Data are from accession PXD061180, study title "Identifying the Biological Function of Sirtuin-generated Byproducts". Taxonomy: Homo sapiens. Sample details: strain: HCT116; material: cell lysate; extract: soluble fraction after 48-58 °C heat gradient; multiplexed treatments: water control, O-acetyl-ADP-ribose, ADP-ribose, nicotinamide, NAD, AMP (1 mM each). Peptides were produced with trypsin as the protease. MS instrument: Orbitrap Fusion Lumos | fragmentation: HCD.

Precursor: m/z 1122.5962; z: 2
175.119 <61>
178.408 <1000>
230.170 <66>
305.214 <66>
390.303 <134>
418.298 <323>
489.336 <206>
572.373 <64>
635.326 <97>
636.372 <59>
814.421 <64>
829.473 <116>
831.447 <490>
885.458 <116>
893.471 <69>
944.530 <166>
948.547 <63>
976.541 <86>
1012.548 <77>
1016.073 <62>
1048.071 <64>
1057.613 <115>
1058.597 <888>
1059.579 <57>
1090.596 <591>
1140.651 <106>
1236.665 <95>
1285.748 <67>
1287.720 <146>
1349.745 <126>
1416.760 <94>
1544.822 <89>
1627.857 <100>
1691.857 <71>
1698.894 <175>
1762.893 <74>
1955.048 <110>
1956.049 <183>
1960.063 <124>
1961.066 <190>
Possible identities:
  [+304.2071]-LAM[+15.9949]QEFM[+15.9949]ILPVGAANFR, probability 99%
Modified residues: a TMTpro tag on the N-terminus, oxidation on M3 and oxidation on M7
Taxon: Homo sapiens
Peak labels: precursor-64(2+) at 1090.596, y8 at 831.447, b1 at 418.298, b2 at 489.336, y9 at 944.530, y12-64 at 1287.720, a1 at 390.303, b9-64 at 1349.745, b5-64 at 829.473, y10 at 1057.613, y11-64 at 1140.651, y6 at 635.326, b8-64 at 1236.665, y13-64 at 1416.760, y14-64 at 1544.822, b6-64 at 976.541, y16-64 at 1762.893, y15-64 at 1691.857, b5 at 893.471, cleaved tag at 305.214, b3-64 at 572.373, y8-17 at 814.421, y1 at 175.119, b3 at 636.372